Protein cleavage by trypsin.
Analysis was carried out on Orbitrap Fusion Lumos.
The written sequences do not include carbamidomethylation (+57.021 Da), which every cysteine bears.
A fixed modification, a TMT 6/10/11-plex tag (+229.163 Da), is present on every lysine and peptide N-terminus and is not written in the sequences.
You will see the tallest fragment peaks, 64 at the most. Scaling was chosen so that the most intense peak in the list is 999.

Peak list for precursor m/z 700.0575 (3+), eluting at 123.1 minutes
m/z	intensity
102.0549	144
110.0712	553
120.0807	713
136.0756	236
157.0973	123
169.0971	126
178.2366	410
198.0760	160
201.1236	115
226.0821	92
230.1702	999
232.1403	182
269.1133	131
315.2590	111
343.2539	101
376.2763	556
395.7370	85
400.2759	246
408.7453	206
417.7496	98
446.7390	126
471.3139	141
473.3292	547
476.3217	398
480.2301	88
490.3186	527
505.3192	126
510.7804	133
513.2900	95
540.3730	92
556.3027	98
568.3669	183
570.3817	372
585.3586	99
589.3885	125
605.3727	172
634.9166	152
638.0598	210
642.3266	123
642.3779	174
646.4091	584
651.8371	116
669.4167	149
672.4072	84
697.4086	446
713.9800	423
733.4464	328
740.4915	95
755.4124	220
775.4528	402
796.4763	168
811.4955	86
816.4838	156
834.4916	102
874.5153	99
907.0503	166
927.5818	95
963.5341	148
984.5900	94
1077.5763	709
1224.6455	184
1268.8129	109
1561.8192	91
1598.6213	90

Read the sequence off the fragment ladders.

A neutral mass of 2097.151 Da follows from the precursor at m/z 700.0575 with charge 3+.

With water plus a proton (19.018) as the starting point, the y ladder from the C-terminus reads:
y1 376.2763: +357.2585 = K(+229.16)
y2 490.3186: +114.0423 = N
y3 589.3885: +99.0699 = V
y4 646.4091: +57.0206 = G
y5 775.4528: +129.0437 = E
y6 874.5153: +99.0625 = V
The last y ion falls 1223.64 short of MH+, which corresponds to a gap, not read here

b series read N-terminus first; origin at a proton (1.007):
b1 343.2539: +342.2466 = L/I with the terminal +229.16
b2 400.2759: +57.0220 = G
b3 471.3139: +71.0380 = A
b4 570.3817: +99.0678 = V
b5 733.4464: +163.0647 = Y
b6 834.4916: +101.0452 = T
b7 963.5341: +129.0425 = E
b? 1077.5763: +114.0422 = a gap consistent with N, or G + G
b? 1224.6455: +147.0692 = F

The steps fix LGAVYTE[114.0422 Da]FVEGVNK, where a mass stands for residues that they leave open. Each L may be isoleucine.

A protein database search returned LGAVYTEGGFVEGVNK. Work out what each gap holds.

114.0422 Da is GG, whose residues add up to 114.043.
Calculated mass 2097.151 Da; observed 2097.151 Da.

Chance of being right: 99%
Peak assignments:
mz,ion
376.2763,y1+
490.3186,y2+
589.3885,y3+
646.4091,y4+
775.4528,y5+
874.5153,y6+
343.2539,b1+
400.2759,b2+
471.3139,b3+
570.3817,b4+
733.4464,b5+
834.4916,b6+
963.5341,b7+
1077.5763,b9+
1224.6455,b10+
816.4838,b6-H2O+
315.2590,a1+
157.0973,int(GV)
102.0549,immonium E
120.0807,immonium F
136.0756,immonium Y
230.1702,intact tag